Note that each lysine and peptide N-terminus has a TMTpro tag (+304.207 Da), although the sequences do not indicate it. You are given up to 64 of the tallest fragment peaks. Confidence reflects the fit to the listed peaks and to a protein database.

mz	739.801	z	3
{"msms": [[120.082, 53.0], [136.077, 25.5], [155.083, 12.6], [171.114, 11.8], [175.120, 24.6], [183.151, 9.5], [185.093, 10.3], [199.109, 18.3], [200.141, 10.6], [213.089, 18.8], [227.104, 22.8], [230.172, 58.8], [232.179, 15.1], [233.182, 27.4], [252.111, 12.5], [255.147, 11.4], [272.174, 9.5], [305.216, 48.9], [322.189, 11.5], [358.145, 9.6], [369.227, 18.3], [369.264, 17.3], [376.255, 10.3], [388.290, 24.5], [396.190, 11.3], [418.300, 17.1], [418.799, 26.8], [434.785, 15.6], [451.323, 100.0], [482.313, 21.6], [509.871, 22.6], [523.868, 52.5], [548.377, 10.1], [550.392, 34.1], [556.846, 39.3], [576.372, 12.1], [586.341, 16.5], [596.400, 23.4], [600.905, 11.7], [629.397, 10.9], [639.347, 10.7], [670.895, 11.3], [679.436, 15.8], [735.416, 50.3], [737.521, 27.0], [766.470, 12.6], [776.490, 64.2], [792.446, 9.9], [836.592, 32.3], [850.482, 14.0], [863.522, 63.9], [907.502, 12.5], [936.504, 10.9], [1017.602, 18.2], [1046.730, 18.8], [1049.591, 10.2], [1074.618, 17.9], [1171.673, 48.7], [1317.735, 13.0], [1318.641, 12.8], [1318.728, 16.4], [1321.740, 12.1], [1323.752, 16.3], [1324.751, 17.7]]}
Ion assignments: {"y1 +K": 451.32, "y2 +V": 550.39, "y3 +E": 679.44, "y4 +P": 776.49, "y5 +S": 863.52, "y7 +PG": 1017.60, "y8 +G": 1074.62, "y9 +P": 1171.67, "y9^2+": 586.34, "b1 +K": 737.52, "b1^2+": 369.26, "b2 +V": 836.59, "b2^2+": 418.80, "b4 +PL": 1046.73, "b4^2+": 523.87, "b6^2+ +PG": 600.91, "internal PGPGS": 396.19, "intact tag": 305.22}
Call: KVPLPGPGSPEVK
Assignment confidence: almost certain, 99%
PTMs: only the fixed ones
Elemental formula: C84[13C]21H176N18[15N]6O26
Backbone bonds with an ion: 10 of 12
Protein: Caskin-1 (Caskin1, Q6P9K8)
Precursor neutral mass: 2216.381 Da
Stretches of unproven order: P3-L4, P7-G8

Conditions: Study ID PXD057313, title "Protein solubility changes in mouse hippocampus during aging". Organism: Mus musculus. The sample: run type: fraction series; material: hippocampus; fraction: 20. Proteolytic enzyme: trypsin. Acquisition: HCD on Orbitrap Exploris 480.